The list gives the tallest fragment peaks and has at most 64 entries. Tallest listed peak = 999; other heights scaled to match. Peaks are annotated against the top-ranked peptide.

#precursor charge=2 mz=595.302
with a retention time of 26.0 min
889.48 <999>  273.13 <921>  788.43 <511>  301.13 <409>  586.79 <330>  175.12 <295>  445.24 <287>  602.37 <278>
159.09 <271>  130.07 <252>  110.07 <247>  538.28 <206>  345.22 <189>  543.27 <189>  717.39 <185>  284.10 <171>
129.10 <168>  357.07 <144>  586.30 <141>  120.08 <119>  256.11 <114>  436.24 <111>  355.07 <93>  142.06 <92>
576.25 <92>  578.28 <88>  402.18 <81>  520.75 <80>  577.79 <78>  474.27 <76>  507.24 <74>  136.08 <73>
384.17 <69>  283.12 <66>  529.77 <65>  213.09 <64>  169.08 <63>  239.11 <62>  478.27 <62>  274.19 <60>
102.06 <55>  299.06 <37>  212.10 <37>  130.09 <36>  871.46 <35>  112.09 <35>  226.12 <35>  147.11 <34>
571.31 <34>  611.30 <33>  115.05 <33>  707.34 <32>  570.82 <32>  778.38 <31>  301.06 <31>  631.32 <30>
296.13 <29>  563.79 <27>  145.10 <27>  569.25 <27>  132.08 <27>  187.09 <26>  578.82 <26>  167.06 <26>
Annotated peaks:
E immonium 102.06
R-NH3 immonium 112.09
W immonium 159.09
y1 175.12
a2 273.13
b2-H2O 283.12
b2-NH3 284.10
b2 301.13
y3 345.22
b3-H2O 384.17
b3 402.18
y8-H2O++ 436.24
y8++ 445.24
y4 474.27
y9-NH3++ 529.77
y9++ 538.28
parent-H2O++ 586.30
parent-NH3++ 586.79
y5 602.37
y6 717.39
y7 788.43
y8-H2O 871.46
y8 889.48
Peptide call: NWTADKEGLR
Posterior probability: 99%
Modified residues: none
Protein: Protein KRBA1 (KRBA1, A5PL33)
Protein's organism: Homo sapiens
Observed mass: 1188.589 Da

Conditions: The sample analysed here came from Homo sapiens. Enzymatic digestion was performed using trypsin. Which fragmentation method? HCD.